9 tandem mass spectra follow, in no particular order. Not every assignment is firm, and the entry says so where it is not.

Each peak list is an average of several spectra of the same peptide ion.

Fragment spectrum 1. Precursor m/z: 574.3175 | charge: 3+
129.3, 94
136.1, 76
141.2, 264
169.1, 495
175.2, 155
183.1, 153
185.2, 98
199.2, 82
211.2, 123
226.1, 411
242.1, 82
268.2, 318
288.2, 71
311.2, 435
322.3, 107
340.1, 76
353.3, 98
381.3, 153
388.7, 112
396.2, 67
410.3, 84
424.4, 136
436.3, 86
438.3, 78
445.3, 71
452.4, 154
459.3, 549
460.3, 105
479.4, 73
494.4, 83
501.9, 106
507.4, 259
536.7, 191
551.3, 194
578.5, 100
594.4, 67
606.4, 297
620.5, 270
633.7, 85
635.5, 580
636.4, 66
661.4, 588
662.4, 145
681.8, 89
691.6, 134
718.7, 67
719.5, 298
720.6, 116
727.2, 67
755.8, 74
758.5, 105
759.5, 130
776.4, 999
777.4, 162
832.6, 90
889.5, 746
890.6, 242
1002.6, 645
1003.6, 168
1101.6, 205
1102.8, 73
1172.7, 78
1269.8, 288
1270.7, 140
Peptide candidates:
  LPAGLPAVLLDSDHFR: 99%
Assignments: 776.4 y6, 889.5 y7, 1002.6 y8, 661.4 y5, 635.5 y11++, 459.3 y3, 719.5 b8, 1269.8 y11, 620.5 b7, 890.6 y7 isotope, 1101.6 y9, 551.3 y9++, 536.7 y15+++, 1003.6 y8 isotope, 777.4 y6 isotope, 175.2 y1, 452.4 b5, 662.4 y5 isotope, 1270.7 y11 isotope, 424.4 a5 or y11+++, 211.2 b2, 388.7 y6++, 322.3 y2, 501.9 y8++, 758.5 y6-H2O, 460.3 y3 isotope, 832.6 b9, 1172.7 y10, 1102.8 y9 isotope, 445.3 y7++

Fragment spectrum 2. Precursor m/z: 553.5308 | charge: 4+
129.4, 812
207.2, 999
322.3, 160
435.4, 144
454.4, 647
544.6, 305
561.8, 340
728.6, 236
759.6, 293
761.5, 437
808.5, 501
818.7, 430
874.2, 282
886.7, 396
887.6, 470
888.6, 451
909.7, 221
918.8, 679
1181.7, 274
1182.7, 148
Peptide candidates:
  LVYAEM(+15.99)LGHDASFGHIHAVK: 90%
Assignments: 918.8 y17++, 454.4 y4, 808.5 a7, 761.5 y7, 818.7 y15++, 874.2 y16-H2O++, 1181.7 y11, 909.7 y17-H2O++, 1182.7 y11 isotope

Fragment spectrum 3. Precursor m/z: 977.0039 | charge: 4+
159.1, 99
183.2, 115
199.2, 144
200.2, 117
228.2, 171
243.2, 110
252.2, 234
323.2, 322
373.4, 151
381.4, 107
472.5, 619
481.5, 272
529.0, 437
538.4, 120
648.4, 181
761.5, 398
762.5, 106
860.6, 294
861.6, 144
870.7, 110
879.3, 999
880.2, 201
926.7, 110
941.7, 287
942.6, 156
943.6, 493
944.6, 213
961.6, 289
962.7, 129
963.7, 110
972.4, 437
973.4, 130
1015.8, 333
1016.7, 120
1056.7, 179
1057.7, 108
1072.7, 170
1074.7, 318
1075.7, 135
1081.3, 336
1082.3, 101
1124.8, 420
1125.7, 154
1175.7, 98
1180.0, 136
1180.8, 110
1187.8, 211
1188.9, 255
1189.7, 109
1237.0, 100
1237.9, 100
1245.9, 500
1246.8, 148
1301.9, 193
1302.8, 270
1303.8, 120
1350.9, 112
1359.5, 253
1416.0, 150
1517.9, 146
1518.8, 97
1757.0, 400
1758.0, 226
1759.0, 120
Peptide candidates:
  NHAPIDLVTLININQSMSWPAASQ(+0.98)TEMPSRLDLLK: 40%
  NHAPIDLVTLININQ(+0.98)SMSWPAASQTEMPSRLDLLK: 25%
  NHAPIDLVTLININ(+0.98)QSMSWPAASQTEMPSRLDLLK: 25%
  NHAPIDLVTLIN(+0.98)INQSMSWPAASQTEMPSRLDLLK: 5%
The peaks do not settle the modification site.
Assignments for the leading candidate: 1245.9 y22++, 943.6 b9-H2O, 761.5 b7, 1015.8 y18++ or y27+++, 323.2 b3, 1074.7 b10 or b19++, 860.6 b8, 961.6 b9, 941.7 y8, 481.5 b9++, 1302.8 y11, 252.2 b2, 1187.8 b11, 1301.9 b12, 648.4 b6, 1056.7 b10-H2O, 1072.7 y9, 942.6 y8 isotope, 373.4 y3, 861.6 b8 isotope, 962.7 b9 isotope, 1303.8 y11 isotope, 1350.9 y24-H2O++, 243.2 y2-NH3, 381.4 b7++, 762.5 b7 isotope, 1237.9 b23++, 159.1 W immonium, 1518.8 y13

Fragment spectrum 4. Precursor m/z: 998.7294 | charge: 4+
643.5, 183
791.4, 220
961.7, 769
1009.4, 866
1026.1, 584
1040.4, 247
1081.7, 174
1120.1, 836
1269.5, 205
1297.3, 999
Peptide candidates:
  (+42.01)-M(+15.99)DKNYGELYNILGWGEEYFAVNTEGHLSVKPFGR: 50%
  M(+15.99)DK(+42.01)NYGELYNILGWGEEYFAVNTEGHLSVKPFGR: 5%
  none of these: 45%
The peaks do not settle the modification site.
Assignments for the leading candidate: 1297.3 y23++, 1009.4 b8, 961.7 y17++, 1026.1 y18++, 1040.4 y9, 1269.5 b10-NH3, 1081.7 y19-H2O++

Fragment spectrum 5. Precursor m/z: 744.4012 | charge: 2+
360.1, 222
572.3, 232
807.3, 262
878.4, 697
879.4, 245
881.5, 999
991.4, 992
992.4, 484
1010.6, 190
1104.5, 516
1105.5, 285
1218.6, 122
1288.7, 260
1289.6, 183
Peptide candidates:
  QAALILAETTEEAK: 90%
Assignments: 991.4 y9, 878.4 y8, 1104.5 y10, 992.4 y9 isotope, 1105.5 y10 isotope, 807.3 y7, 1288.7 y12, 879.4 y8 isotope, 1289.6 y12 isotope

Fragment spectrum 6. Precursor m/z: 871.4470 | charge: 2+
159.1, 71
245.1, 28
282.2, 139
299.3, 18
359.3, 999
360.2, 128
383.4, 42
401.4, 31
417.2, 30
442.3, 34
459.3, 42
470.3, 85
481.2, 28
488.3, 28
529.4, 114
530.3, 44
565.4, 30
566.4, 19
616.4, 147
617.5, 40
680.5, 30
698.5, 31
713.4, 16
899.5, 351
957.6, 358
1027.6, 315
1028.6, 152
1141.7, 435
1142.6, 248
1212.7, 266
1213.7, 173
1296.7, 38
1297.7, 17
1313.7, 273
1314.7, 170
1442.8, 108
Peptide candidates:
  LSVETANAGPWSAVPSR: 99%
Assignments: 359.3 y3, 1141.7 y11, 899.5 y8, 1027.6 y10, 1313.7 y13, 1212.7 y12, 1142.6 y11 isotope, 1213.7 b12, 1314.7 y13 isotope, 1028.6 y10 isotope, 616.4 y6, 282.2 b3-H2O, 360.2 y3 isotope, 529.4 y5, 1442.8 y14, 159.1 W immonium, 530.3 b5, 617.5 y6 isotope, 1296.7 y13-NH3, 698.5 b7-NH3, 401.4 a4, 245.1 y2-NH3, 1297.7 y13-NH3 isotope

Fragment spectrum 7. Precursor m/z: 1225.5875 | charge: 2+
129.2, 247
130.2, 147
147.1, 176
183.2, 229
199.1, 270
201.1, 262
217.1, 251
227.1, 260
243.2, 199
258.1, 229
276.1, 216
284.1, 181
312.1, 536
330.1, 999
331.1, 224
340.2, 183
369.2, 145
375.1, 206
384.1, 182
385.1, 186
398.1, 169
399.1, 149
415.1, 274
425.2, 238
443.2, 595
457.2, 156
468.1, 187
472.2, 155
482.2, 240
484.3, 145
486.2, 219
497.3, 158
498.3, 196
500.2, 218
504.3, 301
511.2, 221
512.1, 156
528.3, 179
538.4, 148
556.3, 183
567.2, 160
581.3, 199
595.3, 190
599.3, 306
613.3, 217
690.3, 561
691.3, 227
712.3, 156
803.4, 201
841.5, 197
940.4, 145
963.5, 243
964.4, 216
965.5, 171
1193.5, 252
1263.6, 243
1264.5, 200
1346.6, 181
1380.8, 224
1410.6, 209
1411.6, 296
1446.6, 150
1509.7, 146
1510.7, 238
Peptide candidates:
  LSELLGVEVVM(+15.99)AN(+0.98)DC(+57.02)IGEEVEK: 99%
Assignments: 330.1 b3, 443.2 b4, 690.3 y6, 312.1 b3-H2O, 504.3 y4, 1411.6 y12, 201.1 b2, 1193.5 y10, 963.5 y8, 425.2 b4-H2O, 1510.7 y13, 258.1 y2-H2O, 183.2 b2-H2O, 691.3 y6 isotope, 486.2 y4-H2O, 613.3 b6, 276.1 y2, 375.1 y3, 803.4 y7, 1264.5 y11, 841.5 b8, 595.3 b6-H2O, 556.3 b5, 528.3 a5, 147.1 y1, 712.3 b7, 538.4 b5-H2O, 940.4 b9

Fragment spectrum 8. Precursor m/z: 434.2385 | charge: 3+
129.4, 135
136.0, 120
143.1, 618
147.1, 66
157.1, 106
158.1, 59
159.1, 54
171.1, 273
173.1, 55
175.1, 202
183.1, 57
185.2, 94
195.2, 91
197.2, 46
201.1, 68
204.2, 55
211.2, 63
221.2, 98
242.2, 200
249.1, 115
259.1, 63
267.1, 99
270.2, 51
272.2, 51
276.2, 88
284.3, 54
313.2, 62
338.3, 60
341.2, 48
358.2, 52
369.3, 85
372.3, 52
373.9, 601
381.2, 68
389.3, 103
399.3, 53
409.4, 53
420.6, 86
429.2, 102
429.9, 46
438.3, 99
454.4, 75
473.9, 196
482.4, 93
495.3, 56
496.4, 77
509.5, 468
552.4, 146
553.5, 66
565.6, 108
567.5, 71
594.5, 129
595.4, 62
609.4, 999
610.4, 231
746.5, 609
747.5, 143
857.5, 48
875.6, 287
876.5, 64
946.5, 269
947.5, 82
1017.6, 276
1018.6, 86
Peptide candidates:
  LGIAAEHGYLTR: 99%
Assignments: 609.4 y5, 143.1 a2, 746.5 y6, 373.9 y6++, 509.5 y9++, 875.6 y7, 1017.6 y9, 171.1 b2, 946.5 y8, 610.4 y5 isotope, 175.1 y1, 473.9 y8++, 552.4 y4, 747.5 y6 isotope, 594.5 y11++, 136.0 Y immonium, 157.1 y1-H2O, 389.3 y3, 429.2 y7-H2O++, 438.3 y7++, 195.2 y3++, 276.2 y2, 1018.6 y9 isotope, 947.5 y8 isotope, 553.5 y4 isotope, 876.5 y7 isotope, 284.3 b3, 857.5 y7-H2O

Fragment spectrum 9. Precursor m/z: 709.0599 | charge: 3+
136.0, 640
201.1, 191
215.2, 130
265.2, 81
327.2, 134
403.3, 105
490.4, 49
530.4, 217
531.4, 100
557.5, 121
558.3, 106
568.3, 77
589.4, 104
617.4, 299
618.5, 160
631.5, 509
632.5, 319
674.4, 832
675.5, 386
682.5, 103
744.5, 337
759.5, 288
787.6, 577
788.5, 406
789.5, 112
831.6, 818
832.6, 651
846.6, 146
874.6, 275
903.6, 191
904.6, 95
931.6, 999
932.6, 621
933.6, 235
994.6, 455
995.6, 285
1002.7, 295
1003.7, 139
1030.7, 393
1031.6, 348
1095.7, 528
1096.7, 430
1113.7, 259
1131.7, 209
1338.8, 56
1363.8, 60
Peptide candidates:
  RAELFGISGVTYSLTQGVVK: 99%
Assignments: 931.6 b9, 674.4 b6, 831.6 y8, 136.0 Y immonium, 932.6 b9 isotope, 787.6 b7, 1095.7 y10, 631.5 y6, 994.6 y9, 1096.7 y10 isotope, 1030.7 b10, 675.5 b6 isotope, 744.5 y7, 617.4 b5, 1002.7 a10, 759.5 a7, 995.6 y9 isotope, 874.6 b8, 1113.7 b11-H2O, 530.4 y5, 1131.7 b11, 903.6 a9, 618.5 b5 isotope, 846.6 a8, 327.2 y3-H2O, 557.5 b11-H2O++, 682.5 b13-H2O++, 531.4 y5 isotope, 1363.8 b13-H2O, 1338.8 y13

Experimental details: Organism of origin: Zea mays. Precursors were fragmented using HCD. MS2 resolution: low (0.5 m/z tolerance).